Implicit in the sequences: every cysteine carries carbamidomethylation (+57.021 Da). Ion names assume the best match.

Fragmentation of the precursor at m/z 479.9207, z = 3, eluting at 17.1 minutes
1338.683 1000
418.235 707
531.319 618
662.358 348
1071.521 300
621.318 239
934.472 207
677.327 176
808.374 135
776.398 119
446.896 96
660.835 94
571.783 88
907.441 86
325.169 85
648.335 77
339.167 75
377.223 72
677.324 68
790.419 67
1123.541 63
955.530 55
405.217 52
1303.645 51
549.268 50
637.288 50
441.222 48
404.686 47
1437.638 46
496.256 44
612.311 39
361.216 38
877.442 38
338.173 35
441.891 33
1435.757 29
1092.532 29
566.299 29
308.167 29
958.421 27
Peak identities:
308.17,int(VAH)
361.22,y3
405.22,int(PVAH)
418.24,y4
446.90,y13+++
531.32,y5
549.27,int(PVAHGS)
571.78,y11++
612.31,y12-H2O++
621.32,y12++
648.34,b7
660.84,y13-H2O++
662.36,y6
776.40,b8
790.42,y7
877.44,y8
907.44,b9
934.47,y9
1071.52,y10
1338.68,y13
Peptide call: VPVAHGSQMIGSVR
Certainty: near certain
Molecular formula: C61H104N20O18S
Monoisotopic mass: 1436.7558 Da
Share of listed intensity explained: 78%
Bonds covered: 11 of 13
Observed mass: 1436.740 Da

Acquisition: The protein sample was treated with trypsin for digestion.